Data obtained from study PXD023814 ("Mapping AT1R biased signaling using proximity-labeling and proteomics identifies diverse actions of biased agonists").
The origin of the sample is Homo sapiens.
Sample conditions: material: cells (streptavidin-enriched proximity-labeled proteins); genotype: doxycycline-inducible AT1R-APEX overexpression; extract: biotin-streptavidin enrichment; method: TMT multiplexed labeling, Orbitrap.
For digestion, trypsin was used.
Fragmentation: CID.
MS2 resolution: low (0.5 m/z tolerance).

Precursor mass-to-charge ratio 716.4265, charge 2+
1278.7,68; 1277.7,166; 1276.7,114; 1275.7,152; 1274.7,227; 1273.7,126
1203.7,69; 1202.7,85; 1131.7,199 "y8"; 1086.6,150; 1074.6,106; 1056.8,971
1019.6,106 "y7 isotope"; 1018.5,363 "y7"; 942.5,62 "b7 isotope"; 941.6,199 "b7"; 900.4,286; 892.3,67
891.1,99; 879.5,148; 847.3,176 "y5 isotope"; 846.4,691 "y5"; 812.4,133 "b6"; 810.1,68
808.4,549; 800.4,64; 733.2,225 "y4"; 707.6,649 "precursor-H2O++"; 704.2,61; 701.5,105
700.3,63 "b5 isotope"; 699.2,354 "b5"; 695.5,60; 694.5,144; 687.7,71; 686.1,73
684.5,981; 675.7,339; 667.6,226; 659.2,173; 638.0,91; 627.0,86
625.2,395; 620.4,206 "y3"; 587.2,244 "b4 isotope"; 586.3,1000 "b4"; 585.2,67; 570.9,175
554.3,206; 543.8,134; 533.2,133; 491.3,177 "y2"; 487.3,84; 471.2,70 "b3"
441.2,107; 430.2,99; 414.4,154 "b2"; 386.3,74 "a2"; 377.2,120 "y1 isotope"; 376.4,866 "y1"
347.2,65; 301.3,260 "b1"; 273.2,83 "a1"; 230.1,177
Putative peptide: [TMT6plex]-AIGDILEDK[TMT6plex]
How sure: very strong
Cleavages seen: 8 of 8 | Taxon: Homo sapiens | Cleavage: one end was not made by the enzyme | Residues whose order the peaks leave open: none